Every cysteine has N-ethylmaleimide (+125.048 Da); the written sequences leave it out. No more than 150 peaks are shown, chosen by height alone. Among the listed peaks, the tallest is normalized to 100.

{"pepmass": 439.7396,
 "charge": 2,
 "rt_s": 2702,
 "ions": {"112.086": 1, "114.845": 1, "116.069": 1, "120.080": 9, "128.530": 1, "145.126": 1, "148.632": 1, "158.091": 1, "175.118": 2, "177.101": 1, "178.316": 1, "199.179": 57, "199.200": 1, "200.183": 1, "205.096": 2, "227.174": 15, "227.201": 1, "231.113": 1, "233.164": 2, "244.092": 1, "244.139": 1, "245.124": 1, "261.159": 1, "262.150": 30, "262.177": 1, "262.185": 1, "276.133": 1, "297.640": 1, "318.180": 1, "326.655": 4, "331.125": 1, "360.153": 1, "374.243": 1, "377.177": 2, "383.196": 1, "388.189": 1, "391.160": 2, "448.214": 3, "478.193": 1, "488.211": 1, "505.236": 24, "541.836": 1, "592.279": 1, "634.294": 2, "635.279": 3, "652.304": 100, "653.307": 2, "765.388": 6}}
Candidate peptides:
1. LIFGADSR (prob. 0.99)
PTMs: none; Elemental formula: C39H63N11O12; Monoisotopic mass: 877.4658 Da; Bond coverage: 7 of 7; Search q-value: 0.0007; Neutral mass: 877.465 Da
Identified fragments: 112.086 = imm R-NH3, 120.080 = imm F, 158.091 = y1-NH3+, 175.118 = y1+, 177.101 = internal FG-CO, 199.179 = a2+, 200.183 = a2+ iso1, 205.096 = internal FG, 227.174 = b2+, 233.164 = internal IF-CO, 244.092 = internal GAD, 244.139 = y2-H2O+, 245.124 = y2-NH3+, 261.159 = internal IF, 262.150 = y2+, 276.133 = internal FGA, 318.180 = internal IFG, 326.655 = y6++, 331.125 = internal GADS, 360.153 = y3-NH3+, 374.243 = b3+, 377.177 = y3+, 383.196 = y7++, 391.160 = internal FGAD, 448.214 = y4+, 488.211 = y5-NH3+, 505.236 = y5+, 634.294 = y6-H2O+, 635.279 = y6-NH3+, 652.304 = y6+, 653.307 = y6+ iso1, 765.388 = y7+

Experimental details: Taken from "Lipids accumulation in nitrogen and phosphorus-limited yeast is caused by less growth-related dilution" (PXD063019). The study's record names Yarrowia lipolytica and Rhodotorula toruloides. Recorded for this sample: strain: IFO0880; material: cells; method: label-free data-dependent acquisition, Orbitrap Fusion Lumos. Peptides were generated by digestion with trypsin. The technique used to fragment the peptides was HCD.